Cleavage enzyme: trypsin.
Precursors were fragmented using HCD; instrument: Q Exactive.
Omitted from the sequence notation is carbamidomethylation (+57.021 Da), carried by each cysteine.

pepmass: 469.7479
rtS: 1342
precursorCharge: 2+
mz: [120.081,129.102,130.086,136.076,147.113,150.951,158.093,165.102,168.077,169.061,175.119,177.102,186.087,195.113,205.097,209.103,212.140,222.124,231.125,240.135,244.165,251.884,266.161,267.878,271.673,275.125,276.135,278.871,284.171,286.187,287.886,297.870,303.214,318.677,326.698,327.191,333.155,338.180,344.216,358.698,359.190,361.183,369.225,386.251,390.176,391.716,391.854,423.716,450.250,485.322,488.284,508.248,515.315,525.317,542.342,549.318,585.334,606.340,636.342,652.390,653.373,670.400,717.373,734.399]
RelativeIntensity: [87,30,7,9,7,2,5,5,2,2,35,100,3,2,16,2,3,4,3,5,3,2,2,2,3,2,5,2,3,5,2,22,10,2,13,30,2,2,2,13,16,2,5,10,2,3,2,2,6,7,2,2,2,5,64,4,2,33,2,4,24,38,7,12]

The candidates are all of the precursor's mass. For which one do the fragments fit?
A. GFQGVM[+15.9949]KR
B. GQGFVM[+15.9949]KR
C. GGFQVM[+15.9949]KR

Answer: A

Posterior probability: 99%
Annotated peaks: 177.102 [a2], 120.081 [imm(F)], 542.342 [y5-CH4SO], 670.400 [y6-CH4SO], 175.119 [y1], 606.340 [y5], 205.097 [b2], 359.190 [y6-NH3²⁺], 734.399 [y6], 386.251 [y3-CH4SO], 303.214 [y2], 717.373 [y6-NH3], 485.322 [y4-CH4SO], 450.250 [y3], 286.187 [y2-NH3], 158.093 [y1-NH3], 276.135 [internal-FQ], 549.318 [y4], 186.087 [internal-QG], 333.155 [b3], 390.176 [b4]